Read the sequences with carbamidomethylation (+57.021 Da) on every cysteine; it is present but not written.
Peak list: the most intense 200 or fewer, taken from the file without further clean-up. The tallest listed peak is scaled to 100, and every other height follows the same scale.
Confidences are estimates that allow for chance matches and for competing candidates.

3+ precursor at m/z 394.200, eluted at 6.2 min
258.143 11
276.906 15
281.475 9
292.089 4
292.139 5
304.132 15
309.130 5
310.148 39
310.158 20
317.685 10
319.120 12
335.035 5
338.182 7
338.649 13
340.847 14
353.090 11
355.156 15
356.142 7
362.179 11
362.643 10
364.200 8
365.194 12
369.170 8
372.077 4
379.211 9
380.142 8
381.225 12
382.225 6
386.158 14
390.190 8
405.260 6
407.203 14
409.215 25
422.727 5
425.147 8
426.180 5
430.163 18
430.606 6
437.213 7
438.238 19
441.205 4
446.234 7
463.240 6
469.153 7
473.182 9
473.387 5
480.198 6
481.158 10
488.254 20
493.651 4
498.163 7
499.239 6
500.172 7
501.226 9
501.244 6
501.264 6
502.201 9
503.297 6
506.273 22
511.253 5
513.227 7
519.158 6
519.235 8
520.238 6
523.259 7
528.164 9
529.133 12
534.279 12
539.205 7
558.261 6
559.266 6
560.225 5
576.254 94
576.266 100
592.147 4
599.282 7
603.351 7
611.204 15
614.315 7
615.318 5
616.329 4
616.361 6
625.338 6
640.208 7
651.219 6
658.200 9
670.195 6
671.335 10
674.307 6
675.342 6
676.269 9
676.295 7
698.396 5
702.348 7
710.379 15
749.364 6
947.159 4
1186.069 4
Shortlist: {"ATHVPVGEDQK": 0.95}
Chemical formula: C50H81N15O18
Explained intensity: 28%
Cleavages seen: 6 of 10
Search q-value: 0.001
Protein's organism: Caulobacter vibrioides
Order not shown by the fragments: A1-H3, D9-K11
Annotated peaks: 390.190 = y3, 519.235 = y4, 576.266 = y5, 675.342 = y6, 310.148 = b3, 409.215 = b4, 506.273 = b5, 258.143 = y2-17, 501.226 = y4-18, 558.261 = y5-18, 292.139 = b3-18, 488.254 = b5-18, 381.225 = a4, 338.182 = int(THV), 382.225 = a4 13C, 520.238 = y4 13C

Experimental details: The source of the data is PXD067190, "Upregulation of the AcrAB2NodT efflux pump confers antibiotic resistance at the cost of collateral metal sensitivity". Origin (species): Caulobacter vibrioides. The study asks what physiological cost comes from constitutive upregulation of the AcrAB2NodT efflux pump in a Caulobacter vibrioides tipR deletion mutant, which is sensitive to copper and other transition metals. Whole-cell proteomes of exponential-phase cultures, treated with copper for one hour, were analysed by LC-MS/MS. Sample details: material: whole cells (total protein fraction). Digestion was done with trypsin. Measured on timsTOF Pro.